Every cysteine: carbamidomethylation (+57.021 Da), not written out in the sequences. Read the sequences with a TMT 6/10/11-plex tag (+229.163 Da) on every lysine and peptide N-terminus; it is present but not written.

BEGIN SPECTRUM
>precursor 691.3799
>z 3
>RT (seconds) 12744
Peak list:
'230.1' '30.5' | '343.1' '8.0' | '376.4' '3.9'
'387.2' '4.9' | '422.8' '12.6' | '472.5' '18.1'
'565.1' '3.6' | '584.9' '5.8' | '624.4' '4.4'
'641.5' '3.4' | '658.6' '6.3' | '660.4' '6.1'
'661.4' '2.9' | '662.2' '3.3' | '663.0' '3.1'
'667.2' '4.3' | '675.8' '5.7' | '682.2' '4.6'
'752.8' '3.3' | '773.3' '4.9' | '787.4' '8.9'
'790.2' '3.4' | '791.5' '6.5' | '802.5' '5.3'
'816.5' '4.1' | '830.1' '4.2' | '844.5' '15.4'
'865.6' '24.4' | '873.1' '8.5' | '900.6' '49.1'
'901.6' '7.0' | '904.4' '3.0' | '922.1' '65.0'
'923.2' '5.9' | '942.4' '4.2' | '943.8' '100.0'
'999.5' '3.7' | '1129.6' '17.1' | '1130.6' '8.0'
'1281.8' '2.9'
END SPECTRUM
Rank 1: ETSLLAVPGALS(ph)PLAIPN
Conf.: secure
Alternatives: none found
Monoisotopic mass: 2071.1169 Da
Explained intensity: 51%
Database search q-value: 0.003
From protein: Polypyrimidine tract-binding protein 2 (Ptbp2, Q91Z31)
Residues: 297-314
Taxon: Mus musculus
Peaks accounted for: {"230.1": "y2", "343.1": "y3", "624.4": "y6", "791.5": "y7", "904.4": "y8", "1129.6": "y11", "660.4": "b4", "844.5": "b6", "422.8": "b6(2+)", "472.5": "b7(2+)", "584.9": "b10(2+)", "1281.8": "b11", "830.1": "b14(2+)", "865.6": "b15(2+)", "922.1": "b16(2+)", "675.8": "b12-H3PO4(2+)", "873.1": "b16-H3PO4(2+)", "661.4": "b4 M+1", "1130.6": "y11 M+1"}

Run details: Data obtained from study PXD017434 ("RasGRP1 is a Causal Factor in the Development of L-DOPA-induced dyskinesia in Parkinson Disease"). The sample under study is from Mus musculus. The study asks how striatal RasGRP1 contributes to L-DOPA-induced dyskinesia in a 6-hydroxydopamine lesioned mouse model of Parkinson disease. Striatum from wild type and RasGRP1 knockout mice treated with L-DOPA was analysed by TMT-labelled phosphoproteomics, with both genotypes multiplexed in each plex. Recorded for this sample: material: striatum; treatment: L-DOPA; extract: phosphopeptide enrichment (Fe-NTA). enzyme=trypsin. Acquisition: CID on Orbitrap Fusion. MS2 resolution: low (0.5 m/z tolerance).